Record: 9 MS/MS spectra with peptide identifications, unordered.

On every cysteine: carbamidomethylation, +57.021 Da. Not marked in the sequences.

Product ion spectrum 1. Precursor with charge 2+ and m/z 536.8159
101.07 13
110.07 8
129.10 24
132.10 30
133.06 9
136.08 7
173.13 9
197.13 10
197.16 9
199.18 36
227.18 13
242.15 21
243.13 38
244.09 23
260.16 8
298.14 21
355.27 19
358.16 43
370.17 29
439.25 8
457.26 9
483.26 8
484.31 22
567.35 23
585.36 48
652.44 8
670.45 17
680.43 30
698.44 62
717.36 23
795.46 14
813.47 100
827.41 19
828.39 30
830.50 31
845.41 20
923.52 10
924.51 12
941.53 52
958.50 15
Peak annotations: [(101.07, "imm Q"), (132.10, "y(1)"), (199.18, "internal LL-CO"), (227.18, "internal LL"), (242.15, "y(2)-H2O"), (243.13, "y(2)-NH3"), (244.09, "internal DQ"), (260.16, "y(2)"), (355.27, "b(3)"), (358.16, "y(3)-NH3"), (457.26, "internal LLET"), (484.31, "b(4)"), (567.35, "b(5)-H2O"), (585.36, "b(5)"), (670.45, "a(6)"), (680.43, "b(6)-H2O"), (698.44, "b(6)"), (795.46, "b(7)-H2O"), (813.47, "b(7)"), (923.52, "b(8)-H2O"), (941.53, "b(8)")]
Putative IDs:
#1 KLLETIDQL, 99%
Mass error: -0.3 ppm | Matched intensity: 68%

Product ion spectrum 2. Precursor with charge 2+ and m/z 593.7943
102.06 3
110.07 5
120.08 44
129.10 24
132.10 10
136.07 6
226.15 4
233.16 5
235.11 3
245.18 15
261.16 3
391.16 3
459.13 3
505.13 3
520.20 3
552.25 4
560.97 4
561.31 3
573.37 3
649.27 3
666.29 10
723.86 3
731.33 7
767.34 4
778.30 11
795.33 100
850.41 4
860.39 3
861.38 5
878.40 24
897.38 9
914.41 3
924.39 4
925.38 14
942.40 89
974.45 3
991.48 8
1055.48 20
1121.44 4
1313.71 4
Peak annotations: [(102.06, "imm E"), (120.08, "imm F"), (132.10, "y(1)"), (233.16, "internal FL-CO"), (245.18, "y(2)"), (261.16, "internal FL"), (391.16, "internal FEN"), (520.20, "internal FENE"), (552.25, "b(4)"), (649.27, "b(5)-NH3"), (666.29, "b(5)"), (731.33, "b(6)-CH4SO"), (767.34, "a(6)"), (778.30, "b(6)-NH3"), (795.33, "b(6)"), (878.40, "b(7)-CH4SO"), (914.41, "a(7)"), (924.39, "b(7)-H2O"), (925.38, "b(7)-NH3"), (942.40, "b(7)"), (991.48, "b(8)-CH4SO"), (1055.48, "b(8)")]
Putative IDs:
#1 KM(ox)FENEFLL, 99%
Mass error: +0.0 ppm | Matched intensity: 81% | Source protein: Active breakpoint cluster region-related protein (ABR, Q12979) | Protein positions: 410-418

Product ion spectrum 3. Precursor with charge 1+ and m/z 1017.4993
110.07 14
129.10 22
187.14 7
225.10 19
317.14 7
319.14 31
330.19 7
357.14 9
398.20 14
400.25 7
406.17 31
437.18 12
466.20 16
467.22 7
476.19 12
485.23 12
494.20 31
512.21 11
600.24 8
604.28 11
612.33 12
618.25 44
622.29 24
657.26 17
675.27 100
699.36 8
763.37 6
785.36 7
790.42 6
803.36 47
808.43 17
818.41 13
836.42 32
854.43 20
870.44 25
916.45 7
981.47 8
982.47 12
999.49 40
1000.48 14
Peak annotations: [(110.07, "imm H"), (187.14, "a(2)"), (225.10, "internal SH"), (319.14, "y(2)"), (357.14, "internal GPDS"), (398.20, "internal KGPD"), (400.25, "b(4)"), (406.17, "y(3)"), (437.18, "internal PDSH"), (600.24, "y(5)-H2O"), (612.33, "b(6)"), (618.25, "y(5)"), (657.26, "y(6)-H2O"), (675.27, "y(6)"), (699.36, "b(7)"), (785.36, "y(7)-H2O"), (803.36, "y(7)"), (808.43, "a(8)"), (818.41, "b(8)-H2O"), (836.42, "b(8)"), (916.45, "y(8)"), (999.49, "p-H2O")]
Putative IDs:
#1 TLKGPDSHY, 99%
Mass error: -0.7 ppm | Matched intensity: 66%

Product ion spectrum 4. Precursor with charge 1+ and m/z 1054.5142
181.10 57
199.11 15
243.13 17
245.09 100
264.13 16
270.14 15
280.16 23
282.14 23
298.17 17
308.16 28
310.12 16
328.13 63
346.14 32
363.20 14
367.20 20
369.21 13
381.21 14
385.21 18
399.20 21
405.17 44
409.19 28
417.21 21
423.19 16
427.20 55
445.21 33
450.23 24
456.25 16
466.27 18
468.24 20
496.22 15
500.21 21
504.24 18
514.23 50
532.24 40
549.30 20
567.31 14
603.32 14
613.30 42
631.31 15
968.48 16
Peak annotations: [(181.10, "b(2)-CH4SO"), (245.09, "b(2)"), (280.16, "internal PTV-H2O"), (282.14, "b(3)-CH4SO"), (298.17, "internal PTV"), (346.14, "b(3)"), (381.21, "b(4)-CH4SO"), (385.21, "internal PTVS"), (417.21, "a(4)"), (427.20, "b(4)-H2O"), (445.21, "b(4)"), (468.24, "b(5)-CH4SO"), (504.24, "a(5)"), (514.23, "b(5)-H2O"), (532.24, "b(5)"), (567.31, "b(6)-CH4SO"), (603.32, "a(6)"), (613.30, "b(6)-H2O"), (631.31, "b(6)")]
Putative IDs:
#1 M(ox)PTVSVLEY, 99%
Mass error: +1.6 ppm | Matched intensity: 57% | Source protein: Protein PAT1 homolog 1 (PATL1, Q86TB9) | Protein positions: 144-152

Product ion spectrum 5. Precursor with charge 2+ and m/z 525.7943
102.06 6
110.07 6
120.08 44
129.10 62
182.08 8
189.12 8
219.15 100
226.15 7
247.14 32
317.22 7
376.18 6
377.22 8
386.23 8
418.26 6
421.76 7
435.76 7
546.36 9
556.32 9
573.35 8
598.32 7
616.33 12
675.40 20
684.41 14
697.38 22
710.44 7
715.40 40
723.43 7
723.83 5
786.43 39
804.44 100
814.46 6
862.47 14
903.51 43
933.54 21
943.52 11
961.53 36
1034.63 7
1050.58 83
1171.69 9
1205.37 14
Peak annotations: [(102.06, "imm E"), (120.08, "imm F"), (189.12, "y(2)"), (219.15, "a(2)"), (247.14, "b(2)"), (317.22, "y(3)"), (376.18, "b(3)"), (418.26, "y(4)"), (546.36, "y(5)"), (675.40, "y(6)"), (786.43, "y(7)-H2O"), (804.44, "y(7)"), (862.47, "b(7)"), (903.51, "y(8)"), (933.54, "a(8)"), (943.52, "b(8)-H2O"), (961.53, "b(8)"), (1050.58, "p")]
Putative IDs:
#1 FVEEKTKVA, 99%
Mass error: -1.6 ppm | Matched intensity: 68% | Source protein: SUMO-activating enzyme subunit 1 (SAE1, Q9UBE0) | Protein positions: 174-182

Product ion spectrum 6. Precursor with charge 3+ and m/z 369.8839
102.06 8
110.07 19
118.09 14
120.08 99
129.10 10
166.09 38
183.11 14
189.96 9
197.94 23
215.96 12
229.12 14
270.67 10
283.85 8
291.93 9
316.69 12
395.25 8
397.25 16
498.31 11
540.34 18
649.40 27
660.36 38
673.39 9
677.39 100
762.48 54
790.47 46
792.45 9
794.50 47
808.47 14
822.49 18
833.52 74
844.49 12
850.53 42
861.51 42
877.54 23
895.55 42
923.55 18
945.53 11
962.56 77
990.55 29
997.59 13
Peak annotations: [(102.06, "imm E"), (110.07, "imm H"), (118.09, "y(1)"), (229.12, "y(2)-H2O"), (270.67, "b(4)++"), (540.34, "b(4)"), (649.40, "a(5)"), (660.36, "b(5)-NH3"), (677.39, "b(5)"), (762.48, "a(6)"), (790.47, "b(6)"), (833.52, "a(7)"), (844.49, "b(7)-NH3"), (861.51, "b(7)"), (962.56, "a(8)"), (990.55, "b(8)")]
Putative IDs:
#1 RLNRHLAEV, 98%
Mass error: -0.9 ppm | Matched intensity: 53% | Source protein: E3 ubiquitin-protein ligase BRE1A (RNF20, Q5VTR2) | Protein positions: 287-295

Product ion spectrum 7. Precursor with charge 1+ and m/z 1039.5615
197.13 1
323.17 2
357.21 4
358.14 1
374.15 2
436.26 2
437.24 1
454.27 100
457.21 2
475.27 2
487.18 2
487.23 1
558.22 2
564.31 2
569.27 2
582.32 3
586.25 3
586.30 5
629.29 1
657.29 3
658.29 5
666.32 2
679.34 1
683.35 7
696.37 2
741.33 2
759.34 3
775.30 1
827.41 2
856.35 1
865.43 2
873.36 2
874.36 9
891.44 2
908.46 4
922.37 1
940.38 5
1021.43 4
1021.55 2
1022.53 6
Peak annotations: [(323.17, "internal QPP"), (357.21, "y(3)"), (374.15, "internal MNQ"), (436.26, "y(4)-H2O"), (437.24, "y(4)-NH3"), (454.27, "y(4)"), (487.23, "internal LMNQ"), (569.27, "b(5)-NH3"), (582.32, "y(5)"), (586.30, "b(5)"), (666.32, "b(6)-NH3"), (679.34, "y(6)-NH3"), (683.35, "b(6)"), (696.37, "y(6)"), (827.41, "y(7)"), (891.44, "b(8)-NH3"), (908.46, "b(8)"), (1021.55, "p-H2O"), (1022.53, "p-NH3")]
Putative IDs:
#1 VLMNQPPQI, 99%
Mass error: +1.0 ppm | Matched intensity: 74% | Source protein: Eukaryotic translation initiation factor 4 gamma 1 (EIF4G1, Q04637) | Protein positions: 163-171

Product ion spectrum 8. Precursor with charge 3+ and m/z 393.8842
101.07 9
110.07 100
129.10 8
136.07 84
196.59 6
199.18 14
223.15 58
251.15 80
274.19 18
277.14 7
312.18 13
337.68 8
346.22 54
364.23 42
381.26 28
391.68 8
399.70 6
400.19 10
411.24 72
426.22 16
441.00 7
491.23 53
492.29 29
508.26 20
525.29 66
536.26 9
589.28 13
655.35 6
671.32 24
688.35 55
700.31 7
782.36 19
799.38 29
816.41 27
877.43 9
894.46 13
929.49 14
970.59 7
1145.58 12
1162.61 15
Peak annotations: [(101.07, "imm Q"), (110.07, "imm H"), (136.07, "imm Y"), (223.15, "a(2)"), (251.15, "b(2)"), (274.19, "y(2)"), (346.22, "b(3)-H2O"), (364.23, "b(3)"), (400.19, "y(6)-NH3++"), (411.24, "y(3)"), (492.29, "b(4)"), (508.26, "y(4)-NH3"), (525.29, "y(4)"), (655.35, "b(5)"), (671.32, "y(5)-NH3"), (688.35, "y(5)"), (799.38, "y(6)-NH3"), (816.41, "y(6)"), (929.49, "y(7)")]
Putative IDs:
#1 HLLQYNHRV, 99%
Mass error: -0.1 ppm | Matched intensity: 74% | Source protein: Galectin-3 (LGALS3, P17931) | Protein positions: 217-225

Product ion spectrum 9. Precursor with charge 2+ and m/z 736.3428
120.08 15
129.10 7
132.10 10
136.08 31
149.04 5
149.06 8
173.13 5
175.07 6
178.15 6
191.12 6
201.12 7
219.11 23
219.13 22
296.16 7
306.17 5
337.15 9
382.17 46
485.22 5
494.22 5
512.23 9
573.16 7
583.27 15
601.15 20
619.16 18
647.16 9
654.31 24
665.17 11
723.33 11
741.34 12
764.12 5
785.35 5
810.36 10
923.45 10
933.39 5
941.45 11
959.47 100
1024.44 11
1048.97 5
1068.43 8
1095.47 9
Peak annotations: [(120.08, "imm F"), (132.10, "y(1)"), (136.08, "imm Y"), (175.07, "internal SS"), (191.12, "a(2)"), (201.12, "y(2)-H2O"), (219.11, "b(2)"), (219.13, "y(2)"), (296.16, "internal PPT"), (306.17, "y(3)"), (382.17, "b(3)"), (512.23, "internal PPTSE"), (583.27, "internal PPTSEA"), (941.45, "y(10)-H2O"), (959.47, "y(10)"), (1024.44, "b(9)"), (1095.47, "b(10)")]
Putative IDs:
#1 FAYMPPTSEAASSL, 99%
Mass error: +0.7 ppm | Matched intensity: 61% | Source protein: Tapasin (TAPBP, O15533) | Protein positions: 182-195

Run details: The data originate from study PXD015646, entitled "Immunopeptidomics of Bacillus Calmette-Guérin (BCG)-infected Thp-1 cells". These peptides were analyzed without prior protease digestion. The measurements were made on Orbitrap Fusion Lumos.